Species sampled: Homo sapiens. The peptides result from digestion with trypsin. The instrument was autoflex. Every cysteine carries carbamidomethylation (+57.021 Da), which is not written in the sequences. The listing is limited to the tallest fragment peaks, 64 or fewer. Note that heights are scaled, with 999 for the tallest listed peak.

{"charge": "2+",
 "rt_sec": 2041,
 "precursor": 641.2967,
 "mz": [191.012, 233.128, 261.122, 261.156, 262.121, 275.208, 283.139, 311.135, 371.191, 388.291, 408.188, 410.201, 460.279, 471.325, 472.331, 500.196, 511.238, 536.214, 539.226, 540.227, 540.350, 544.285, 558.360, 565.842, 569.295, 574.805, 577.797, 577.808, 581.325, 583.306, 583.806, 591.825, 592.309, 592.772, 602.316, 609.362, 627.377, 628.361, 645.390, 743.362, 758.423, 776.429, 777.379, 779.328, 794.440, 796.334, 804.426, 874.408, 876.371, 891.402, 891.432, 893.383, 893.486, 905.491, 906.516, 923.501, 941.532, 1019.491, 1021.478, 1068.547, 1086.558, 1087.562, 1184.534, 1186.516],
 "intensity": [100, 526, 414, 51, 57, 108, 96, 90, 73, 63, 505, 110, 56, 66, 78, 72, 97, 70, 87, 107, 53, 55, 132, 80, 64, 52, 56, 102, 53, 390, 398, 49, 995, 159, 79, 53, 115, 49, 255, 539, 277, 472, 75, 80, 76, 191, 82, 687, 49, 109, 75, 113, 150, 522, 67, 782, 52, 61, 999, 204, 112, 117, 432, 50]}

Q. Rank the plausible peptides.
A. {"PYFMSST[Phospho]LKK": "85%", "PYFMSS[Phospho]TLKK": "15%"}
Same sequence; the site is what is uncertain.

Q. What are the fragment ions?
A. a_2 (233.128); b_2 (261.122); y_2 (275.208); internal-YF (311.135); y_3 (388.291); b_3 (408.188); y_4-H3PO4 (471.325); y_8²⁺ (511.238); b_4 (539.226); y_5-H3PO4 (558.360); y_4 (569.295); prec-H3PO4²⁺ (592.309); y_9²⁺ (592.772); y_6-H3PO4 (645.390); y_6 (743.362); y_7-H3PO4 (776.429); b_7-H3PO4 (796.334); y_7 (874.408); y_8-H3PO4 (923.501); y_8 (1021.478); y_9-H3PO4 (1086.558); y_9-H3PO4 isotope (1087.562); y_9 (1184.534)

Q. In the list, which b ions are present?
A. b2, b3 and b4.

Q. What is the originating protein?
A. Choline transporter-like protein 2 (SLC44A2, Q8IWA5), residues 685 to 694.